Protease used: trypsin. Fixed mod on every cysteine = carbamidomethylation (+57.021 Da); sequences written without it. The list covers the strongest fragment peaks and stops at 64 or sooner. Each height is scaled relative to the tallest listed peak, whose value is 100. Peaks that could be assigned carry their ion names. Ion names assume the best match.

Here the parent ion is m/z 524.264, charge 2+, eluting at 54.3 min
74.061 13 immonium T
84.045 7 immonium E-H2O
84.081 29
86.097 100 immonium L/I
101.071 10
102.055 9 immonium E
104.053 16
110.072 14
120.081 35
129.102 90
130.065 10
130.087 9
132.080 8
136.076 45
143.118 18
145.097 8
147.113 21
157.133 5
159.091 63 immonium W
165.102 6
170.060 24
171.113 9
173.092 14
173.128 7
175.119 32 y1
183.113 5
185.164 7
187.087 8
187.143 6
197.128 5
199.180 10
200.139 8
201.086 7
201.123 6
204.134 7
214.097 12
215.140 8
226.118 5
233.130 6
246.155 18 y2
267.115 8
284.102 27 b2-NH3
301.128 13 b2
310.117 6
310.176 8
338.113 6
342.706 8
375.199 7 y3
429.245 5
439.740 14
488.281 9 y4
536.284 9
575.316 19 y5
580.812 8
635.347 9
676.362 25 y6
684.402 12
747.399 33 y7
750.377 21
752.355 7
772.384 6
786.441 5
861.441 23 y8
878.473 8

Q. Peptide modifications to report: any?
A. No, there is none to report.

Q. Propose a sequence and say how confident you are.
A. WNATSLEAR
How sure: 0.99

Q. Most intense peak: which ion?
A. The signal at m/z 86.097 is annotated immonium L/I: the immonium ion of leucine or isoleucine.

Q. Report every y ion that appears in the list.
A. y1, y2, y3, y4, y5, y6, y7 and y8.

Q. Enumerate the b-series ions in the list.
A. b2.

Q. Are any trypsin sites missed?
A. No site was missed.